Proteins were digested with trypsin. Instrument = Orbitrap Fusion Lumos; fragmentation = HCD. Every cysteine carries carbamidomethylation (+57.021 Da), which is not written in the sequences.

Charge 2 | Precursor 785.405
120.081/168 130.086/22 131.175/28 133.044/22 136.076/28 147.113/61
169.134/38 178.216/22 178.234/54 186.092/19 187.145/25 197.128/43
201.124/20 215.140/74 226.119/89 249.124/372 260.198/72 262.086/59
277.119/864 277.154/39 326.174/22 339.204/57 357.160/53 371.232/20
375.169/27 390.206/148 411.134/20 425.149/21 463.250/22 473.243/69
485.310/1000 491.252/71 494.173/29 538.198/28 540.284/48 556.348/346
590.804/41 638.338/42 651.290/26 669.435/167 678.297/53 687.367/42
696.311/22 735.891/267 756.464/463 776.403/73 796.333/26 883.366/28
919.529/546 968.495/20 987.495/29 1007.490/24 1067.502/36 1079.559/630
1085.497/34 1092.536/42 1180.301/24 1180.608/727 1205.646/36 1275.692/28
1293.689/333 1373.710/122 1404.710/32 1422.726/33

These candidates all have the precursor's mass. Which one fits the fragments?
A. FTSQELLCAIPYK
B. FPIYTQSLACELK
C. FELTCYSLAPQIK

It's C: FELTCYSLAPQIK. Matched fragment ions of the b and y series: 3 for A, 3 for B and 18 for C.

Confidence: near certain
Marked peaks:
485.310: y4
277.119: b2
1180.608: y10
1079.559: y9
919.529: y8
756.464: y7
249.124: a2
556.348: y5
1293.689: y11
120.081: immonium F
669.435: y6
390.206: b3
226.119: int. PQ
215.140: int. LT
776.403: precursor-H2O++
260.198: y2
491.252: b4
473.243: b4-H2O
147.113: y1
262.086: int. TC
339.204: int. PQI
357.160: int. LTC-H2O
540.284: y9++
197.128: int. LT-H2O
638.338: y11-H2O++
590.804: y10++
1067.502: b9-H2O
1085.497: b9
1422.726: y12
1404.710: y12-H2O
136.076: immonium Y
1275.692: y11-H2O
883.366: b7-H2O
375.169: int. LTC
796.333: b6-H2O
651.290: b5
187.145: int. LT-CO
133.044: immonium C(cam)
130.086: y1-NH3
425.149: int. TCY
201.124: int. SL
371.232: y3-NH3
411.134: int. CYS